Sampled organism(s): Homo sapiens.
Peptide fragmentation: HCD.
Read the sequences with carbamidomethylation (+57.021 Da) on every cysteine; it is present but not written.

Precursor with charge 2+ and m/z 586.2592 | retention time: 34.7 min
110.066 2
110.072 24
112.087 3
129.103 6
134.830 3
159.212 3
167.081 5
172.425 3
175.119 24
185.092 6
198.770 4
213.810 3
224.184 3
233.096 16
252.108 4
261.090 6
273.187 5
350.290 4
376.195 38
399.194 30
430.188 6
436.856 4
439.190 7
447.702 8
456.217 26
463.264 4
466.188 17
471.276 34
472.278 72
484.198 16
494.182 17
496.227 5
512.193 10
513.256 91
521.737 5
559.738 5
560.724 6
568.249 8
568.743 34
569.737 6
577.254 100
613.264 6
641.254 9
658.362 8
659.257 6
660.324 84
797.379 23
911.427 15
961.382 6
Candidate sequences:
1) EMNHFHSNR: confident
Elemental formula: C48H70N18O15S
Precursor error: +4.2 ppm
Backbone bonds with an ion: 7 of 8
Source protein: Sorting nexin-9 (SNX9, Q9Y5X1)
Protein positions: 551-559
Taxon: Homo sapiens
Observed mass: 1170.504 Da
Residues whose order the peaks leave open: S7-N8
Peak identities:
mz,ion
577.254,parent-H2O²⁺
513.256,y4
660.324,y5
376.195,y3
399.194,y6²⁺
456.217,y7²⁺
175.119,y1
110.072,H immonium
797.379,y6
494.182,b4-H2O
233.096,a2
484.198,a4
911.427,y7
512.193,b4
641.254,b5-H2O
447.702,y7-NH3²⁺
261.090,b2
659.257,b5
496.227,y4-NH3
521.737,y8²⁺
252.108,internal-NH
112.087,R-NH3 immonium